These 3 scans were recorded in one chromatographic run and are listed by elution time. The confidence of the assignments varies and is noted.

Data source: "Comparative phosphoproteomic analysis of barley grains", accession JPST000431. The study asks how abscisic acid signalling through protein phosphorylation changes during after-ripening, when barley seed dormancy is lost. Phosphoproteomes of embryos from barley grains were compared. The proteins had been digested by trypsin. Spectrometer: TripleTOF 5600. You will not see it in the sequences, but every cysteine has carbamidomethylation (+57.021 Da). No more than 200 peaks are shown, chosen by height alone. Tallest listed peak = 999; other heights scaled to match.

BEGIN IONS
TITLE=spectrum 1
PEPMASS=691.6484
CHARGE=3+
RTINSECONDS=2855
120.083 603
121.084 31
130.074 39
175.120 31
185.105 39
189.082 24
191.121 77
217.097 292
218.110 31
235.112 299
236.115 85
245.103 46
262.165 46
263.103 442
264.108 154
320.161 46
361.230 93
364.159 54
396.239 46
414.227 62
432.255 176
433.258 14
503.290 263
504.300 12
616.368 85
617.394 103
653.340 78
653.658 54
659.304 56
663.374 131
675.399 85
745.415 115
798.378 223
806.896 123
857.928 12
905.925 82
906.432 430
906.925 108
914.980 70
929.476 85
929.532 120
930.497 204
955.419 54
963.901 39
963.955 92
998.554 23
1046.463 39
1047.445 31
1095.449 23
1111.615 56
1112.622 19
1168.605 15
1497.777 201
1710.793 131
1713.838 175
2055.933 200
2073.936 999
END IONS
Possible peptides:
  FDTDGDGRIS[Phospho]PSELAAVSR [0.80]
  FDTDGDGRISPS[Phospho]ELAAVSR [0.10]
  FDT[Phospho]DGDGRISPSELAAVSR [0.05]
The peaks do not settle the modification site.
Interpreted peaks (first sequence): 120.083 immonium F | 175.120 y1 | 235.112 a2 | 236.115 a2 M+1 | 263.103 b2 | 264.108 b2 M+1 | 432.255 y4 | 433.258 y4 M+1 | 503.290 y5 | 616.368 y6 | 745.415 y7 | 905.925 y17 2+ | 1046.463 b10-H3PO4 | 1111.615 y11-H3PO4 | 1112.622 y11-H3PO4 M+1 | 1713.838 b17-H3PO4

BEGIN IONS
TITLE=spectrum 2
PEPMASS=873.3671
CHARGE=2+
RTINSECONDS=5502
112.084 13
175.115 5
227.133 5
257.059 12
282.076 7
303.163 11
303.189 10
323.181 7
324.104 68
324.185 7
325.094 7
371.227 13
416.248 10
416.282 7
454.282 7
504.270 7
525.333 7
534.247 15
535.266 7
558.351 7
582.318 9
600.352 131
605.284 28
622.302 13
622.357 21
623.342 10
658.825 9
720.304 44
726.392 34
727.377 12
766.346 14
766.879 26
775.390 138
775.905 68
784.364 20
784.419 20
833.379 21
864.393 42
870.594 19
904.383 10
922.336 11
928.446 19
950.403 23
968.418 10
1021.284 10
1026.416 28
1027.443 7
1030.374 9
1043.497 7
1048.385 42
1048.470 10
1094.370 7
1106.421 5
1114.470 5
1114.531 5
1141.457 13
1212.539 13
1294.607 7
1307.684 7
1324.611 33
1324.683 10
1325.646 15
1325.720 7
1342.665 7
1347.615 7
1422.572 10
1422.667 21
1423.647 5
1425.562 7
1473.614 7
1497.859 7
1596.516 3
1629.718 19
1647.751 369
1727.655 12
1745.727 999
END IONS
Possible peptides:
  RS[Phospho]PLADSDGS[Phospho]PSLQR [0.75]
  RS[Phospho]PLADS[Phospho]DGSPSLQR [0.15]
The peaks do not settle the modification site.
Interpreted peaks (first sequence): 323.181 b3-H3PO4 | 324.104 b2 | 534.247 b4 | 600.352 y5 | 605.284 b5 | 720.304 b6 | 726.392 y7-H3PO4 | 928.446 y9-H3PO4 | 1026.416 y9 | 1043.497 y10-H3PO4 | 1114.531 y11-H3PO4 | 1141.457 y10 | 1425.562 b13-H2O | 1473.614 b14-H3PO4 | 1745.727 p

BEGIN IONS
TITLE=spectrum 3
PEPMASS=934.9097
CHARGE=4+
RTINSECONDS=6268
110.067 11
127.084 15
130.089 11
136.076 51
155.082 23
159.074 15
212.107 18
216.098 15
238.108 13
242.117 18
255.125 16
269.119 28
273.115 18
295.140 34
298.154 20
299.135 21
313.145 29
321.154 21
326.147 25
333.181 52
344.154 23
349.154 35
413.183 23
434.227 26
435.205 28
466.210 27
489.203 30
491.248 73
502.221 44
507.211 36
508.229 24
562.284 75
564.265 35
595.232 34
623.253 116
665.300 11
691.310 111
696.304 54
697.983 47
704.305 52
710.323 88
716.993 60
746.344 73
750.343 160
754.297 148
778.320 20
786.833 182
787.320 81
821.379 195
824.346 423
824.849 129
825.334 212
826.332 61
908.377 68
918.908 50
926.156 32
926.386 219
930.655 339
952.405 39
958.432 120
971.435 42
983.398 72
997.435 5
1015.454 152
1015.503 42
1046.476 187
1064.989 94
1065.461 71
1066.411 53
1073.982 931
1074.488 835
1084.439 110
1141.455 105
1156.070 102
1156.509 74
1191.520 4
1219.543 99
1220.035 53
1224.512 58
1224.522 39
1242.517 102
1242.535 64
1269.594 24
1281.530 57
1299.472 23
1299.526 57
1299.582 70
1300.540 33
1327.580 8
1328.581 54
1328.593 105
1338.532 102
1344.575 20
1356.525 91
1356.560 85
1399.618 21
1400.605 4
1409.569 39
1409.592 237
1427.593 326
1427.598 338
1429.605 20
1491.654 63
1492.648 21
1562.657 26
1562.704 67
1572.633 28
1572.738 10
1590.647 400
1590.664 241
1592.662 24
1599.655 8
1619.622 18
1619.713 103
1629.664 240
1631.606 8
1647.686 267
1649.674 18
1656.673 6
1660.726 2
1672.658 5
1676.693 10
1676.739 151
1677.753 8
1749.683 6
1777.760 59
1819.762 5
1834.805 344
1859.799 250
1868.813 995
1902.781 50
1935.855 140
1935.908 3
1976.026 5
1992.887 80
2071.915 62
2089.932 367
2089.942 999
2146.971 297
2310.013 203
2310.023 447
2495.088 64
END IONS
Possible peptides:
  DNQQHMATGTGTGGAYGPGTGTGGAYGQQGHAGMAGTGEK [0.99]
Interpreted peaks: 136.076 immonium Y | 155.082 int GP | 216.098 int GTG | 333.181 y3 | 434.227 y4 | 491.248 y5 | 508.229 y11 2+ | 562.284 y6 | 623.253 b5 | 746.344 y15 2+ | 750.343 y8 | 754.297 b6 | 786.833 b16-H2O 2+ | 787.320 b16-NH3 2+ | 821.379 y9 | 824.346 b17 2+ | 824.849 b17 2+ M+1 | 825.334 b7 | 826.332 b7 M+1 | 908.377 b8-H2O | 926.386 b8 | 930.655 p-NH3 4+ | 958.432 y10 | 971.435 y33 3+ | 983.398 b9 | 997.435 y11-H2O | 1015.454 y11 | 1064.989 y24-H2O 2+ | 1065.461 y24-NH3 2+ | 1073.982 y24 2+ | 1074.488 y24 2+ M+1 | 1084.439 b10 | 1141.455 b11 | 1219.543 y27 2+ | 1220.035 y27 2+ M+1 | 1224.512 b12-H2O | 1224.522 b27-H2O 2+ | 1242.517 b12 | 1281.530 b13-H2O | 1299.526 b13 | 1300.540 b13 M+1 | 1328.593 y14 | 1338.532 b14-H2O | 1356.560 b14 | 1409.592 b15-H2O | 1427.598 b15 | 1491.654 y15 | 1492.648 y15 M+1 | 1562.657 a16 | 1562.704 y16 | 1572.633 b16-H2O | 1590.664 b16 | 1619.713 y17 | 1629.664 b17-H2O | 1647.686 b17 | 1676.739 y18 | 1677.753 y18 M+1 | 1777.760 y19 | 1834.805 y20 | 1868.813 p 2+ | 1902.781 b20 | 1935.855 y21 | 1992.887 y22 | 2071.915 y23-H2O | 2089.932 y23 | 2146.971 y24 | 2310.023 y25 | 2495.088 y28